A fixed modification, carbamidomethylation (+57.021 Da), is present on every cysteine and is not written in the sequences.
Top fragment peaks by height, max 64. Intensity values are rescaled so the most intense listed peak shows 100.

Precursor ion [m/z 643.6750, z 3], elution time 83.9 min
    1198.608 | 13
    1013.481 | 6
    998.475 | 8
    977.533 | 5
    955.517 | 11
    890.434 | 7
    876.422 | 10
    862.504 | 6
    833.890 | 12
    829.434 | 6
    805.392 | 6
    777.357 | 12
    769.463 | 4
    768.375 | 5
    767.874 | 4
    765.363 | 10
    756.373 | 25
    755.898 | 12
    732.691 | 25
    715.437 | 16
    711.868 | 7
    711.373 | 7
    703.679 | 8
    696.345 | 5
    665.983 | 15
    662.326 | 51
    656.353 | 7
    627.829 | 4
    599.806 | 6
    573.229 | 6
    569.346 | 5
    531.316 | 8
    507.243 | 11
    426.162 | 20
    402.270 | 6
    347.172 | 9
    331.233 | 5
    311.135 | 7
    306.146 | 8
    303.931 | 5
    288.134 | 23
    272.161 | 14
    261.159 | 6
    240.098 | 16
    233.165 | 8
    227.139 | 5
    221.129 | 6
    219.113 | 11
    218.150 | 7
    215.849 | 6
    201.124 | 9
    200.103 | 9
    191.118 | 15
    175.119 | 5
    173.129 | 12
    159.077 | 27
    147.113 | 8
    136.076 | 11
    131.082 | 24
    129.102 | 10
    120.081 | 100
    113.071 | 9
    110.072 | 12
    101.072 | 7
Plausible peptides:
1. SALFAQIN(deam)QGESITHALK	85%
2. SALFAQINQ(deam)GESITHALK	10%
Modifications: deamidation on N8; Calculated mass: 1928.0003 Da; Intensity explained: 38%; Cleavages seen: 10 of 17; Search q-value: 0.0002; Source protein: Adenylyl cyclase-associated protein 1 (Cap1, P40124); Measured neutral mass: 1928.003 Da; Order not fixed by the main ion series: S1-A2, A5-Q6, N8-Q9, G10-E11, S12-I13, T14-H15, A16-L17
Explained peaks under the best match: 101.072 (Imm-Q); 110.072 (Imm-H); 120.081 (Imm-F); 129.102 (y1-H2O); 131.082 (a2); 147.113 (y1); 159.077 (b2); 272.161 (b3); 331.233 (y3); 347.172 (internal FAQ); 569.346 (y5); 599.806 (y11 2+); 656.353 (y12 2+); 711.373 (y13-H2O 2+); 711.868 (y13-NH3 2+); 755.898 (y14 2+); 769.463 (y7); 829.434 (y15 2+); 955.517 (y9); 1198.608 (y11)

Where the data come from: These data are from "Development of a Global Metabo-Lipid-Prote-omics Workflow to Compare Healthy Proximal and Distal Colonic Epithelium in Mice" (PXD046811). Organism of origin: Mus musculus. The sample: genotype: wild type; health: healthy. Proteins were subjected to digestion with trypsin. Recorded with HCD fragmentation (instrument: Q Exactive HF-X).